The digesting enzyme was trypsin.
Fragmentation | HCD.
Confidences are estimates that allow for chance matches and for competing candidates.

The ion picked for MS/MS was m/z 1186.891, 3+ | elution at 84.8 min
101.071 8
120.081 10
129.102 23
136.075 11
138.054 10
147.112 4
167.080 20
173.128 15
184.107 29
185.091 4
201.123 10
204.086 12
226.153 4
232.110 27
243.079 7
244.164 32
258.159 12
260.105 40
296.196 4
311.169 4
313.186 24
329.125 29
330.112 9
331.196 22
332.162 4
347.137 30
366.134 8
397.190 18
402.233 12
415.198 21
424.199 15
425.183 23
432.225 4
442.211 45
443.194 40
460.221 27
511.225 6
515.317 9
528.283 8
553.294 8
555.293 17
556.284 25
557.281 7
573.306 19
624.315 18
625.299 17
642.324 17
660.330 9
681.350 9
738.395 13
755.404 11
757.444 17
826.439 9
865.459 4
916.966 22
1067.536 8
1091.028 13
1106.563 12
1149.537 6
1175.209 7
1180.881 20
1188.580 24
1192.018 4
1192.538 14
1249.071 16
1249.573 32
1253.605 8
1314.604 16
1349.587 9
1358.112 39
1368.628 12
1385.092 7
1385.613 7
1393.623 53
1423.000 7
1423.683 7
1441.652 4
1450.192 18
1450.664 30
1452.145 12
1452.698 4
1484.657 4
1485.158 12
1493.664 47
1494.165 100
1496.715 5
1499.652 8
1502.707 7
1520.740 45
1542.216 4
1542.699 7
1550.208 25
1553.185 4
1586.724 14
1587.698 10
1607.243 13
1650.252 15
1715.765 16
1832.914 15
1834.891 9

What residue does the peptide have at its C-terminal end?
K, that is, lysine.

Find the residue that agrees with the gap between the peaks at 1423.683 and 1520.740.
A gap of 97.057 fits proline (P), residue mass 97.053.

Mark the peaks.
147.112 (y_1 +K) | 244.164 (y_2 +P) | 331.196 (y_3 +S) | 402.233 (y_4 +A) | 515.317 (y_5 +L) | 258.159 (y_5++) | 757.444 (y_7 +LE) | 1106.563 (y_10 +SFD) | 1423.683 (y_13 +TSE) | 1520.740 (y_14 +P) | 1832.914 (y_17 +PSK) | 916.966 (y_17++) | 1091.028 (y_20++ +C[Carbamidomethyl]ST) | 1249.071 (y_23++ +NSD) | 1314.604 (y_24++ +M) | 1358.112 (y_25++ +S) | 1393.623 (y_26++ +A) | 1493.664 (y_28++ +SL) | 1550.208 (y_29++ +I) | 260.105 (b_2 +QM) | 347.137 (b_3 +S) | 460.221 (b_4 +I) | 573.306 (b_5 +I) | 660.330 (b_6 +S) | 129.102 (y_1-H2O) | 226.153 (y_2-H2O) | 313.186 (y_3-H2O) | 1349.587 (y_25-NH3++) | 1385.092 (y_26-NH3++) | 1441.652 (y_27-NH3++) | 1484.657 (y_28-H2O++) | 1485.158 (y_28-NH3++) | 243.079 (b_2-NH3) | 329.125 (b_3-H2O) | 330.112 (b_3-NH3) | 442.211 (b_4-H2O) | 443.194 (b_4-NH3) | 555.293 (b_5-H2O) | 556.284 (b_5-NH3) | 642.324 (b_6-H2O) | 755.404 (b_7-H2O) | 826.439 (b_8-H2O) | 101.071 (a_1) | 232.110 (a_2) | 432.225 (a_4) | 1180.881 (precursor-H2O+++) | 167.080 (int PS-H2O) | 173.128 (int SI-CO) | 185.091 (int PS) | 201.123 (int SI) | 332.162 (int MSI) | 120.081 (imm. F) | 1249.573 (y_23++ iso1) | 1494.165 (y_28++ iso1)

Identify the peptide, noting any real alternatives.
  QMSIISLASMNSDC[Carbamidomethyl]STPSKPTSESFDLELASPK [99%]

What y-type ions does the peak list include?
y1, y2, y3, y4, y5, y7, y10, y13, y14, y17, y20, y23, y24, y25, y26, y28 and y29.